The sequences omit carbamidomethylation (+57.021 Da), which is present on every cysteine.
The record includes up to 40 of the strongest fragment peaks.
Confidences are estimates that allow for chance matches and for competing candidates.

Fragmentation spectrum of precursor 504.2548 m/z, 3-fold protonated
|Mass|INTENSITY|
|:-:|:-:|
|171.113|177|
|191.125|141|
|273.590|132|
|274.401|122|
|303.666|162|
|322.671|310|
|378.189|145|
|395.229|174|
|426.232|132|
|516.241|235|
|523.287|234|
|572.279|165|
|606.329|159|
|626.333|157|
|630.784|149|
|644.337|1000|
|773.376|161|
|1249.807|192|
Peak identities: 322.67 [y5^2+], 378.19 [y6-H2O^2+], 395.23 [b4], 426.23 [PTVQ internal], 523.29 [b5], 606.33 [b6-H2O], 644.34 [y5], 773.38 [y6]
Proposed peptide: PPTVQTNEPDREK, probability 0.90
PTMs: none | Elemental formula: C63H103N19O24 | Calculated mass: 1509.7423 Da | Precursor mass error: +0.2 ppm | Bond coverage: 4 of 12 | Protein's organism: Trichoplusia ni | Precursor neutral mass: 1509.743 Da | Residues whose order the peaks leave open: P1-V4, T6-N7, P9-K13

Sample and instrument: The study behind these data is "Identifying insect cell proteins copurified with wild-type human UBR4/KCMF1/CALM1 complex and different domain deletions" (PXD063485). Organism: Trichoplusia ni. Conditions of this sample: strain: High Five cells; material: purified recombinant human UBR4/KCMF1/CALM1 complex with copurified insect proteins; extract: HisTrap affinity and size-exclusion purification. Peptides were produced with trypsin as the protease. Recorded with HCD fragmentation (instrument: Orbitrap Exploris 480).